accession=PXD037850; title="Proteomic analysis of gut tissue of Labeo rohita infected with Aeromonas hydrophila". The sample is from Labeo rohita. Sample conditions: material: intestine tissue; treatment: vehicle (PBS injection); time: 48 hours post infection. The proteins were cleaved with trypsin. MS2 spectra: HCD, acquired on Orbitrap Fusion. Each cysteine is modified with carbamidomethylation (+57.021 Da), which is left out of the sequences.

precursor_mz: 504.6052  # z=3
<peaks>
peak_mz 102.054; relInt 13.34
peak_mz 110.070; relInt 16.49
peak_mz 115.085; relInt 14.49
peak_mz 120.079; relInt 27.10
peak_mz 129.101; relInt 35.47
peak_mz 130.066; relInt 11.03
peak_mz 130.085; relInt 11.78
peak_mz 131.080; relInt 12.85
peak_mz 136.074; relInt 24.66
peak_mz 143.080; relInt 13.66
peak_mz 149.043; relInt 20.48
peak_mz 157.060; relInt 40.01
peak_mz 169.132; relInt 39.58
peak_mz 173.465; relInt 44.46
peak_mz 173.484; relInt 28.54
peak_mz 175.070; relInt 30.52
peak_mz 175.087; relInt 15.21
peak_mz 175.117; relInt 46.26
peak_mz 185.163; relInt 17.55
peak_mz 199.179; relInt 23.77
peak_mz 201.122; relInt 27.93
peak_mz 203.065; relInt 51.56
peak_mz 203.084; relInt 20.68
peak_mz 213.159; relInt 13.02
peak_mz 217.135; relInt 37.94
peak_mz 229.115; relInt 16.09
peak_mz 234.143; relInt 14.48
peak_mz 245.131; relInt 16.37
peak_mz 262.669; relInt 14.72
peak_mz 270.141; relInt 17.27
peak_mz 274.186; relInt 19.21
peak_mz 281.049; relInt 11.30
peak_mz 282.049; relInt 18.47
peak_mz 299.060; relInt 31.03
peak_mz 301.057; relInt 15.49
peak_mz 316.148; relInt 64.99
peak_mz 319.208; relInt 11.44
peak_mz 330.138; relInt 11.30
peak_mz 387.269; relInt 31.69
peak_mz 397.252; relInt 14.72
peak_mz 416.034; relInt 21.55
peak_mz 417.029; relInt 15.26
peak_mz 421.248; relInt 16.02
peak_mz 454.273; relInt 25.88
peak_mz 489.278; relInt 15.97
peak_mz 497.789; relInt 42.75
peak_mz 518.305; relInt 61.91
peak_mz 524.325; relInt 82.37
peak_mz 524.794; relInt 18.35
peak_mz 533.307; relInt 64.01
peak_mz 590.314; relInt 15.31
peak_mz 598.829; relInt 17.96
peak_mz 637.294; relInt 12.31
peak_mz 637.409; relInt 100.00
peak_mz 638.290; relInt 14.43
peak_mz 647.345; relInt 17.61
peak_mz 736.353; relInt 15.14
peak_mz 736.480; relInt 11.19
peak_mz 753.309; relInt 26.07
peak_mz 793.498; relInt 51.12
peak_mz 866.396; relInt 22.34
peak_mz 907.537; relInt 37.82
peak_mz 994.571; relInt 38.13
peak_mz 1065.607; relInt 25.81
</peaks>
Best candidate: SDLMASNGVIHIVR 99%
PTMs: none
Chemical formula: C64H110N20O20S
Explained intensity: 60%
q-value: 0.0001
Taxon: Labeo rohita
Observed mass: 1510.794 Da
Order taken from the database: S1-D2
Annotated peaks:
<peaks>
peak_mz 102.054; relInt 13.34; assignment none
peak_mz 110.070; relInt 16.49; assignment immonium H
peak_mz 115.085; relInt 14.49; assignment none
peak_mz 120.079; relInt 27.10; assignment none
peak_mz 129.101; relInt 35.47; assignment none
peak_mz 130.066; relInt 11.03; assignment none
peak_mz 130.085; relInt 11.78; assignment none
peak_mz 131.080; relInt 12.85; assignment none
peak_mz 136.074; relInt 24.66; assignment none
peak_mz 143.080; relInt 13.66; assignment none
peak_mz 149.043; relInt 20.48; assignment none
peak_mz 157.060; relInt 40.01; assignment none
peak_mz 169.132; relInt 39.58; assignment none
peak_mz 173.465; relInt 44.46; assignment none
peak_mz 173.484; relInt 28.54; assignment none
peak_mz 175.070; relInt 30.52; assignment a2
peak_mz 175.087; relInt 15.21; assignment internal MA-CO
peak_mz 175.117; relInt 46.26; assignment y1
peak_mz 185.163; relInt 17.55; assignment internal VI-CO
peak_mz 199.179; relInt 23.77; assignment none
peak_mz 201.122; relInt 27.93; assignment internal DL-CO
peak_mz 203.065; relInt 51.56; assignment b2
peak_mz 203.084; relInt 20.68; assignment internal MA
peak_mz 213.159; relInt 13.02; assignment internal VI
peak_mz 217.135; relInt 37.94; assignment internal LM-CO
peak_mz 229.115; relInt 16.09; assignment internal DL
peak_mz 234.143; relInt 14.48; assignment none
peak_mz 245.131; relInt 16.37; assignment internal LM
peak_mz 262.669; relInt 14.72; assignment y4^2+
peak_mz 270.141; relInt 17.27; assignment none
peak_mz 274.186; relInt 19.21; assignment y2
peak_mz 281.049; relInt 11.30; assignment none
peak_mz 282.049; relInt 18.47; assignment none
peak_mz 299.060; relInt 31.03; assignment none
peak_mz 301.057; relInt 15.49; assignment none
peak_mz 316.148; relInt 64.99; assignment b3
peak_mz 319.208; relInt 11.44; assignment y5^2+
peak_mz 330.138; relInt 11.30; assignment internal ASNG
peak_mz 387.269; relInt 31.69; assignment y3
peak_mz 397.252; relInt 14.72; assignment y7^2+
peak_mz 416.034; relInt 21.55; assignment none
peak_mz 417.029; relInt 15.26; assignment none
peak_mz 421.248; relInt 16.02; assignment none
peak_mz 454.273; relInt 25.88; assignment y8^2+
peak_mz 489.278; relInt 15.97; assignment y9-NH3^2+
peak_mz 497.789; relInt 42.75; assignment y9^2+
peak_mz 518.305; relInt 61.91; assignment none
peak_mz 524.325; relInt 82.37; assignment y4
peak_mz 524.794; relInt 18.35; assignment y10-NH3^2+
peak_mz 533.307; relInt 64.01; assignment y10^2+
peak_mz 590.314; relInt 15.31; assignment y11-NH3^2+
peak_mz 598.829; relInt 17.96; assignment y11^2+
peak_mz 637.294; relInt 12.31; assignment none
peak_mz 637.409; relInt 100.00; assignment y5
peak_mz 638.290; relInt 14.43; assignment none
peak_mz 647.345; relInt 17.61; assignment none
peak_mz 736.353; relInt 15.14; assignment none
peak_mz 736.480; relInt 11.19; assignment y6
peak_mz 753.309; relInt 26.07; assignment none
peak_mz 793.498; relInt 51.12; assignment y7
peak_mz 866.396; relInt 22.34; assignment none
peak_mz 907.537; relInt 37.82; assignment y8
peak_mz 994.571; relInt 38.13; assignment y9
peak_mz 1065.607; relInt 25.81; assignment y10
</peaks>